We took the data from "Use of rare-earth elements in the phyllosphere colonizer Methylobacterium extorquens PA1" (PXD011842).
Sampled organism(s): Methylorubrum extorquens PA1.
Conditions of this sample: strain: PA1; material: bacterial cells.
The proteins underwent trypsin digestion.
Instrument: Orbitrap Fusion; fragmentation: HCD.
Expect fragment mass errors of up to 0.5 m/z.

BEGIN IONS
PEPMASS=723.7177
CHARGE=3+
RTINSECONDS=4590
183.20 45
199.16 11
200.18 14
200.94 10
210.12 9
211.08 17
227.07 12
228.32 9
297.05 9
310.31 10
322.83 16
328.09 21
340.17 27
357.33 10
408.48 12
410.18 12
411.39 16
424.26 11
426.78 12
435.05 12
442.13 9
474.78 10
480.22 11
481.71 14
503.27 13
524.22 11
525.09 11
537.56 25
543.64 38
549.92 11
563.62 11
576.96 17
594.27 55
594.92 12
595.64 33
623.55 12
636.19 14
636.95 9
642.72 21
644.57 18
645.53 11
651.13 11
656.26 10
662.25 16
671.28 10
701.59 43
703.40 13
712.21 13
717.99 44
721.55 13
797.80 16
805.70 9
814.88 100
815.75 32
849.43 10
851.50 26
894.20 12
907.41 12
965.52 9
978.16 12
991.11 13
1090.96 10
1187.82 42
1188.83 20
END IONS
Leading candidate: QVEANPETLPEFLGPPKFR (99%)
Modified residues: none
Formula: C100H153N25O29
Share of listed intensity explained: 40%
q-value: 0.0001
Observed mass: 2168.131 Da
Order taken from the database: Q1-E3, A4-N5, P6-T8, P10-E11, F12-L13, P15-R19
Peak labels: 644.57 y5+, 701.59 y6+, 481.71 y8++, 1187.82 y10+, 594.27 y10++, 651.13 y11++, 543.64 y14+++, 907.41 y16++, 357.33 b3+, 411.39 b4-NH3+, 200.18 a2+, 814.88 y14++ or y7+, 851.50 b8-H2O+ or b16-H2O++, 717.99 precursor-H2O+++, 1188.83 y10+ M+1